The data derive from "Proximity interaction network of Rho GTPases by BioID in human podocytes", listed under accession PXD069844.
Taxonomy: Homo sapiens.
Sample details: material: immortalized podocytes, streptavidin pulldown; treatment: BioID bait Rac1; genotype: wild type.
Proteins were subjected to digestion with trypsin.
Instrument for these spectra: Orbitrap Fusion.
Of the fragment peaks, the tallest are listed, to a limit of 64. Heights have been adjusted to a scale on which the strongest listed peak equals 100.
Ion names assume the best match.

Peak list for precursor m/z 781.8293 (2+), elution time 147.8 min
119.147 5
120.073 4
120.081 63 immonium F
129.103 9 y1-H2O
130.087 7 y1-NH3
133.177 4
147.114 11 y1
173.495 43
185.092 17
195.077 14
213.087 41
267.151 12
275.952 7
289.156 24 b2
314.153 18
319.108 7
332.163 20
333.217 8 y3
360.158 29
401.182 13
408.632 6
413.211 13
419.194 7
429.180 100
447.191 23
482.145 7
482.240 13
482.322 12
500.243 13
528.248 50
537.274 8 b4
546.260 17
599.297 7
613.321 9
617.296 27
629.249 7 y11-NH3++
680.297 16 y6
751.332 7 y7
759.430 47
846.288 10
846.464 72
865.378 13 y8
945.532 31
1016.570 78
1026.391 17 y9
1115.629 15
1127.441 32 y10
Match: [+42.0106]-VFFTC[+58.0055]NAC[+58.0055]GESVK
Conf.: almost certain, 99%
PTMs: acetylation on the N-terminus, carboxymethylation on C5 and carboxymethylation on C8
Elemental formula: C67H99N15O24S2
Monoisotopic mass: 1561.6429 Da
Matched intensity: 22%
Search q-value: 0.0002
Protein match: Cell growth-regulating nucleolar protein (LYAR, Q9NX58)
Location: 2-14
Observed mass: 1561.644 Da